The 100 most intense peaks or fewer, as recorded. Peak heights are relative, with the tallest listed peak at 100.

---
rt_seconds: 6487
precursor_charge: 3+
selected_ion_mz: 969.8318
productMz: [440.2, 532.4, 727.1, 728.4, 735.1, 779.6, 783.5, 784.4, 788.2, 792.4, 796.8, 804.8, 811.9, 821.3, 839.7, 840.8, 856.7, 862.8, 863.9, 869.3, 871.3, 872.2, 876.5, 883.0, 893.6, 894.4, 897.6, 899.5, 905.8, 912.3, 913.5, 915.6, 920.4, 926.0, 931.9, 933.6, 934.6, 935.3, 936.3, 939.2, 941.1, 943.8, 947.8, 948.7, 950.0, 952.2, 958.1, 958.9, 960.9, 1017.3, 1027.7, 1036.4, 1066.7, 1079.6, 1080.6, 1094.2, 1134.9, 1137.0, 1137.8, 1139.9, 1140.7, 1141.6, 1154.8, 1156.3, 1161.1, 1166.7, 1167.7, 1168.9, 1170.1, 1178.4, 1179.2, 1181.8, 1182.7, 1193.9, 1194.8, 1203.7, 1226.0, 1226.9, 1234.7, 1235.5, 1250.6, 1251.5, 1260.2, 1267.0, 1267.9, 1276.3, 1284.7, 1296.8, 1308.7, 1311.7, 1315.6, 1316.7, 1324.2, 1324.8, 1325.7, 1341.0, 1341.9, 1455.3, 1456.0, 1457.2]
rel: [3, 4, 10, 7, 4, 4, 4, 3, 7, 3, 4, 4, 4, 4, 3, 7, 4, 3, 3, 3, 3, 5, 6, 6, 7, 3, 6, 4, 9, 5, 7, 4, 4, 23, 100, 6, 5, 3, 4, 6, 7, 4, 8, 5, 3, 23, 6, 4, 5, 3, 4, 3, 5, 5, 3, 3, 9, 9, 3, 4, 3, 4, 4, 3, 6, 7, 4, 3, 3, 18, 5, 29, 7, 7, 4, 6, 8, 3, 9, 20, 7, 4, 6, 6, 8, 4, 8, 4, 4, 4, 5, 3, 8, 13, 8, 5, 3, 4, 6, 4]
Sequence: DPQVISHLHEAIDKGTSFGASTLLENK (99%)
Share of listed intensity explained: 24%
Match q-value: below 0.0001
Species: Staphylococcus aureus
Residues the ladder does not order: D1-V4, H7-D13, K14-T16, F18-K27
Labelled peaks: b4 440.2, y14^2 727.1, y26^3 or y18-H2O^2 931.9, y10 1079.6, y10 iso1 1080.6, y21^2 1134.9, y11 1166.7, y11 iso1 1167.7, y22^2 1178.4, y23^2 1234.7

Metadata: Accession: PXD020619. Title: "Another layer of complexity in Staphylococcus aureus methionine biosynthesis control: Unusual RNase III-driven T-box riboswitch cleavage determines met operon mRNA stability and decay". The specimen is from Staphylococcus aureus subsp. aureus str. Newman. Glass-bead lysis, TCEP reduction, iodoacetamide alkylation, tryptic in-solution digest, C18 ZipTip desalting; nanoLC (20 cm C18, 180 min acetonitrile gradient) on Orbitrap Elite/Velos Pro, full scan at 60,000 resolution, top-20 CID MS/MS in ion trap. The sample: strain: Newman; material: cells; medium: chemically defined medium without methionine; treatment: methionine addition after methionine deprivation; dose: 10 mM methionine; time: 240 min after methionine addition; method: Orbitrap Elite, label-free. For digestion, trypsin was used. Fragmentation technique: CID. Fragment m/z values are accurate only to about 0.5.